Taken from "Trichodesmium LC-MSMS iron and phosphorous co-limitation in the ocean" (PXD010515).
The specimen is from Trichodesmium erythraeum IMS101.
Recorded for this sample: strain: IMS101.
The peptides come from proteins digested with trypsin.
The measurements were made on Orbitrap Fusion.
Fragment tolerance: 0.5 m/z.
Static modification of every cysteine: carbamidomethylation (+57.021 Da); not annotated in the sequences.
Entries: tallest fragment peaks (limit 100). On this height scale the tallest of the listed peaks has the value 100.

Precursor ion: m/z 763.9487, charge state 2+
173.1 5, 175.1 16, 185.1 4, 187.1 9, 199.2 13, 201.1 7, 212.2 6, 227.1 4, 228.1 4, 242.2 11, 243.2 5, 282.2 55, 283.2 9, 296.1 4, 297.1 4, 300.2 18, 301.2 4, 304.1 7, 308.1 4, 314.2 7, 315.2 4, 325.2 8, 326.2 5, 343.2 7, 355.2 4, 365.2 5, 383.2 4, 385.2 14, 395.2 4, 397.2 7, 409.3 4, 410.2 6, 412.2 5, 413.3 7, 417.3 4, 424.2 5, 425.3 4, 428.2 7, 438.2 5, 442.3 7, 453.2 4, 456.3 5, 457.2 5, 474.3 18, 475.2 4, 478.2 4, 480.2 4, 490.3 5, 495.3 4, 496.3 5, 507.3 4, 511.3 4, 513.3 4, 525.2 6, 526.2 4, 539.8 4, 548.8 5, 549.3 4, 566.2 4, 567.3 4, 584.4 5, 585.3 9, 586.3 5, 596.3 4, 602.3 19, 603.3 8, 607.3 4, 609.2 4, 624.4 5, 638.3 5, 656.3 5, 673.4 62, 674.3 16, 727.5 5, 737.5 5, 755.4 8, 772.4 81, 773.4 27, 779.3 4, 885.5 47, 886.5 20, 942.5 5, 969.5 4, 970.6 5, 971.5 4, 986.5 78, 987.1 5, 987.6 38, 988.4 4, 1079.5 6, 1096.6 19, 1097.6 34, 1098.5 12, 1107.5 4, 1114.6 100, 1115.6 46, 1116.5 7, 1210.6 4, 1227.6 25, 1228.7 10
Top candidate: VSLIQTLVAQGIER (confidence 0.99)
Modified residues: none
Theoretical neutral mass: 1525.8828 Da
Intensity explained: 70%
Bond coverage: 12 of 13
Taxon: Trichodesmium erythraeum
Measured neutral mass: 1525.883 Da
Residues the ladder does not order: V1-S2
Peak labels:
* 175.1 = y1
* 187.1 = b2
* 282.2 = b3-H2O
* 300.2 = b3
* 304.1 = y2
* 385.2 = a4
* 395.2 = b4-H2O
* 413.3 = b4
* 417.3 = y3
* 456.3 = y4-H2O
* 457.2 = y4-NH3
* 474.3 = y4
* 475.2 = y4+i
* 513.3 = a5
* 584.4 = y5-H2O
* 585.3 = y5-NH3
* 602.3 = y5
* 603.3 = y5+i
* 624.4 = b6-H2O
* 656.3 = y6-NH3
* 673.4 = y6
* 674.3 = y6+i
* 737.5 = b7-H2O
* 772.4 = y7
* 773.4 = y7+i
* 885.5 = y8
* 886.5 = y8+i
* 969.5 = y9-NH3
* 986.5 = y9
* 1096.6 = y10-H2O
* 1097.6 = y10-NH3
* 1098.5 = y10-NH3+i
* 1114.6 = y10
* 1115.6 = y10+i
* 1210.6 = y11-NH3
* 1227.6 = y11
* 1228.7 = y11+i